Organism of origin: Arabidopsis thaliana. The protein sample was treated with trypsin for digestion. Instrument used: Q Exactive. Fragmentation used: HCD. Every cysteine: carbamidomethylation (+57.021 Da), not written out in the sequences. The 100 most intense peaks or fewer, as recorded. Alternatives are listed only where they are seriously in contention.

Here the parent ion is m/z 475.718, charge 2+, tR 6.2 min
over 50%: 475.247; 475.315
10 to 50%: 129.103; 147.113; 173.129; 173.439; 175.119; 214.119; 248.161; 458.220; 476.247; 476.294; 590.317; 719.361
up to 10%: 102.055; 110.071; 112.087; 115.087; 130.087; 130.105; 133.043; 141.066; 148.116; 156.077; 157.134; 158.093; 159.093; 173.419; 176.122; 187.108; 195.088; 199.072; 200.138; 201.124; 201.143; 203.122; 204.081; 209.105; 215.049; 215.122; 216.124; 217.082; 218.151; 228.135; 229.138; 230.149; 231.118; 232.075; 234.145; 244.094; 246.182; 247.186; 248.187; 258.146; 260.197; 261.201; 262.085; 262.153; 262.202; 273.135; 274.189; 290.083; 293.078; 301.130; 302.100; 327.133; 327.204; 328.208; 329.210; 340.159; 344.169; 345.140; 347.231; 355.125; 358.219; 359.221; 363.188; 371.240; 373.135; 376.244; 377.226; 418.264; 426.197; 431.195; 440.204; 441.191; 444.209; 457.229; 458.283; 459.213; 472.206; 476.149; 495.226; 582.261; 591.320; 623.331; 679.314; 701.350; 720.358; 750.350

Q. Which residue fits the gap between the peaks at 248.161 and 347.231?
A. A difference of 99.070 is observed; it matches valine (V), residue mass 99.068.

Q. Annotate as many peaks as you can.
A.
| m/z | ion |
|---|---|
| 102.055 | imm(E) |
| 129.103 | y1-H2O+ |
| 130.087 | y1-NH3+ |
| 130.105 | y1-H2O+ isotope |
| 133.043 | imm(C(cam)) |
| 147.113 | y1+ |
| 148.116 | y1+ isotope |
| 201.124 | y4-NH3++ |
| 204.081 | a2+ |
| 230.149 | y2-H2O+ |
| 232.075 | b2+ |
| 244.094 | internal GDA |
| 248.161 | y2+ |
| 258.146 | y5-H2O++ |
| 302.100 | internal EGD |
| 347.231 | y3+ |
| 373.135 | internal EGDA |
| 418.264 | y4+ |
| 431.195 | y8-H2O++ |
| 440.204 | y8++ |
| 590.317 | y6+ |
| 591.320 | y6+ isotope |
| 701.350 | y7-H2O+ |
| 719.361 | y7+ |
| 720.358 | y7+ isotope |

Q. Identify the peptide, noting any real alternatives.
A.
#1 ACEGDAVTK	secure

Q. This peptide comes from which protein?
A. Putative H/ACA ribonucleoprotein complex subunit 1-like protein 1 (At3g03920, Q8VZT0), residues 67 to 75; the same sequence is also encoded elsewhere (other genes: 1).

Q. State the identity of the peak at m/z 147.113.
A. m/z: 147.113 | Ion: y1+ | Description: the last residue (K), charge 1+

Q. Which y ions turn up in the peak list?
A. y1, y2, y3, y4, y6, y7 and y8.